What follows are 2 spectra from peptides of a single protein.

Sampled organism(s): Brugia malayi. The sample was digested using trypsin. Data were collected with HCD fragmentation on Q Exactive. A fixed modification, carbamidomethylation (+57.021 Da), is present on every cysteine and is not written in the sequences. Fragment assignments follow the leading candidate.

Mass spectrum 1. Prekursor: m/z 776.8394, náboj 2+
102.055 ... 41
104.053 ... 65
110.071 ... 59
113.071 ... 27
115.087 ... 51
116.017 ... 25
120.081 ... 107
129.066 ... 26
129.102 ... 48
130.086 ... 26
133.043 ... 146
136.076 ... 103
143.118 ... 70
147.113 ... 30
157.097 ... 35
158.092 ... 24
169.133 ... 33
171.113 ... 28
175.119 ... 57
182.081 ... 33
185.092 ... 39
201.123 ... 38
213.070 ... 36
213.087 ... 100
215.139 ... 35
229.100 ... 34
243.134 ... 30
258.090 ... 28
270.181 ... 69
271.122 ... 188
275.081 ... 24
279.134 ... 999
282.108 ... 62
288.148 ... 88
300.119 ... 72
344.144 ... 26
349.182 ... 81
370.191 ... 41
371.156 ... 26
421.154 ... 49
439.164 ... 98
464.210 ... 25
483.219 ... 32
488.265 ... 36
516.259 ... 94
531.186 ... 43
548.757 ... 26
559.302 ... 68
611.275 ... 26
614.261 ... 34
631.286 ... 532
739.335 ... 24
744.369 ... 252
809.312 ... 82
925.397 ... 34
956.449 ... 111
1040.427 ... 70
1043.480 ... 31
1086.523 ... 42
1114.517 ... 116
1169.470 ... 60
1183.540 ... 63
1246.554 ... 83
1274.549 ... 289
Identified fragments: {"102.055": "immonium E", "104.053": "immonium M", "133.043": "immonium C(cam)", "136.076": "immonium Y", "182.081": "y1", "185.092": "internal-PD-CO", "213.087": "internal-PD", "258.090": "internal-CP", "271.122": "b2-NH3", "279.134": "y2", "282.108": "internal-PDS-H2O", "288.148": "b2", "300.119": "internal-PDS", "344.144": "internal-VED", "370.191": "b3-NH3", "371.156": "internal-PDSA", "421.154": "y3-H2O", "439.164": "y3", "488.265": "a4", "516.259": "b4", "531.186": "internal-PDSAC", "548.757": "b10-H2O^2", "614.261": "b5-NH3", "631.286": "b5", "744.369": "b6", "809.312": "y7", "956.449": "b8", "1043.480": "b9", "1086.523": "a10", "1114.517": "b10", "1246.554": "a11", "1274.549": "b11"}
First choice: MRVEDIPDSACPY
Confidence: 99%

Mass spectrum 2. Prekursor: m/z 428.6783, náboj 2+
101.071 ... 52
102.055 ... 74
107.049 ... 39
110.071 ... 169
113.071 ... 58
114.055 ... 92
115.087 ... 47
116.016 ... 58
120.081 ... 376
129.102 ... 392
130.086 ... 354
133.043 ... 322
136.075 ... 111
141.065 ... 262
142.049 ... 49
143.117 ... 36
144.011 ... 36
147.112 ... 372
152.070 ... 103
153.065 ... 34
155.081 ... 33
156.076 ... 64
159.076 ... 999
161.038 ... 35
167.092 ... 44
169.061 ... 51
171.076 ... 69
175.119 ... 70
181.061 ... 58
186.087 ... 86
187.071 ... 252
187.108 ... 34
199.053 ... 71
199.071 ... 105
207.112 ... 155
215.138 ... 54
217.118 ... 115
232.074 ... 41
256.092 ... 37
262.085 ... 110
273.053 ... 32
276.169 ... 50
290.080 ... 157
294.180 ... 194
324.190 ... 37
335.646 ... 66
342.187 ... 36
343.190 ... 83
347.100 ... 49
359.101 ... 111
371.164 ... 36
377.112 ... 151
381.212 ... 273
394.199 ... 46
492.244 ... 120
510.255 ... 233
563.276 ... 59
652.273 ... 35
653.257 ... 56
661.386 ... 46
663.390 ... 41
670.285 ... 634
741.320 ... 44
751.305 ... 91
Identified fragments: {"102.055": "immonium E", "120.081": "immonium F", "129.102": "y1-H2O", "130.086": "y1-NH3", "133.043": "immonium C(cam)", "147.112": "y1", "159.076": "a2", "169.061": "b2-H2O", "187.071": "b2", "232.074": "internal-AC", "262.085": "internal-CE-CO", "276.169": "y2-H2O", "290.080": "internal-CE", "294.180": "y2", "335.646": "y5^2", "347.100": "b3", "359.101": "internal-CES-H2O", "371.164": "y6^2", "377.112": "internal-CES", "381.212": "y3", "492.244": "y4-H2O", "510.255": "y4", "652.273": "y5-H2O", "653.257": "y5-NH3", "670.285": "y5", "741.320": "y6"}
First choice: DACESFK
Confidence: 99%

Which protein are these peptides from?
Bm9285 (Bm9285, A0A1U7F3C2).

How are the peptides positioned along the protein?
DACESFK (232-238), MRVEDIPDSACPY (267-279).

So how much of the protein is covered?
20/279 residues (7%).